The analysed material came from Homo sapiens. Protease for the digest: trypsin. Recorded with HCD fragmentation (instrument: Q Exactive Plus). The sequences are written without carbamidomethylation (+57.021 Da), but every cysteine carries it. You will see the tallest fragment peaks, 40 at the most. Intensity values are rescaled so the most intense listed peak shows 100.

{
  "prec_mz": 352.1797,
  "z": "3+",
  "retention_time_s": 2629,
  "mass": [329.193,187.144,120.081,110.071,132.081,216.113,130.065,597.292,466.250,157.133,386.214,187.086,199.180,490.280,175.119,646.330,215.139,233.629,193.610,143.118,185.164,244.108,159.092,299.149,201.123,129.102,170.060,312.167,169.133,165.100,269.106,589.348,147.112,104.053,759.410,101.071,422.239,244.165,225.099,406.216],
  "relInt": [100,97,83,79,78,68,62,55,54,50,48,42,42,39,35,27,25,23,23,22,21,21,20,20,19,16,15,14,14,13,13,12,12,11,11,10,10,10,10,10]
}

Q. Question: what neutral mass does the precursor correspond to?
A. Neutral mass: 1053.517 Da; formula: (m/z − 1.00728) × 3.

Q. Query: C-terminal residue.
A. Arginine [R].

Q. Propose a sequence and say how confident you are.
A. GWTLMHPGR
Match probability: 99%

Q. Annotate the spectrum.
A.
immonium M	104.053
immonium H	110.071
immonium W	159.092
y3²⁺	165.100
y1	175.119
a2	216.113
y4²⁺	233.629
b2	244.108
y5²⁺	299.149
y3-NH3	312.167
y3	329.193
y7²⁺	406.216
y4	466.250
y5	597.292

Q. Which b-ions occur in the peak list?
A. b2.

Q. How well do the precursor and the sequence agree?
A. Expected m/z 352.1799; deviation -0.5 ppm.

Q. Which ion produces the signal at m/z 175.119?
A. The identity of the m/z 175.119 peak is y1: the last residue (R), charge 1+.